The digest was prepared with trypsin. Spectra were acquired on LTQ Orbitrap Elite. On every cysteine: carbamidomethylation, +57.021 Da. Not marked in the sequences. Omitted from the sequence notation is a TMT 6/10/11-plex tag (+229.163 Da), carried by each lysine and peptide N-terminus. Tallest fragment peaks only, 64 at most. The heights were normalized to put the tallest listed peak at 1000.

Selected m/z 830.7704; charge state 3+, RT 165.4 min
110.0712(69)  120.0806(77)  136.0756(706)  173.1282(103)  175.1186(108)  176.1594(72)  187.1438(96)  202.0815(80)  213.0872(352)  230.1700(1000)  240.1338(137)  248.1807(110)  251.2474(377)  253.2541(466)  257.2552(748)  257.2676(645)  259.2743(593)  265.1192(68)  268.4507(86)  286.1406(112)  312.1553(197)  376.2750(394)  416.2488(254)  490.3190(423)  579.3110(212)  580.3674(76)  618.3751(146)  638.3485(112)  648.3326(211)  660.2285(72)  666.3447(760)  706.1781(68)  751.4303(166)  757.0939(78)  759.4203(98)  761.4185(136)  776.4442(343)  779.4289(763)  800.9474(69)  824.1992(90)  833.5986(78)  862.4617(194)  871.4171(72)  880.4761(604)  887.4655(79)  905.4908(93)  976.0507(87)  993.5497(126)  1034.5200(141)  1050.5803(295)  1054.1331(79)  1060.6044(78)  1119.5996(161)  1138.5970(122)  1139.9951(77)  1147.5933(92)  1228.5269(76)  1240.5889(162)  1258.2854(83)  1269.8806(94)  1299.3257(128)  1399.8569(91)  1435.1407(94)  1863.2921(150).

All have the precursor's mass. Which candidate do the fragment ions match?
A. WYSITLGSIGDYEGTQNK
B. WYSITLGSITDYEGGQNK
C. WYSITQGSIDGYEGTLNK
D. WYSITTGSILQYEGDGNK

WYSITLGSIGDYEGTQNK, listed as A. Totals of matched b and y ions: 13 for A, 11 for B, 7 for C and 7 for D.

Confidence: very strong, 99%
Peak identities: {"y1": 376.2750, "y2": 490.3190, "y3": 618.3751, "y5": 776.4442, "y6": 905.4908, "y9": 1240.5889, "b1": 416.2488, "b2": 579.3110, "b3": 666.3447, "b4": 779.4289, "b5": 880.4761, "b6": 993.5497, "b7": 1050.5803, "y5-NH3": 759.4203, "b3-H2O": 648.3326, "b4-H2O": 761.4185, "b5-H2O": 862.4617, "b8-H2O": 1119.5996, "a3": 638.3485, "a4": 751.4303, "internal IGD": 286.1406, "imm Y": 136.0756, "cleaved tag": 230.1700}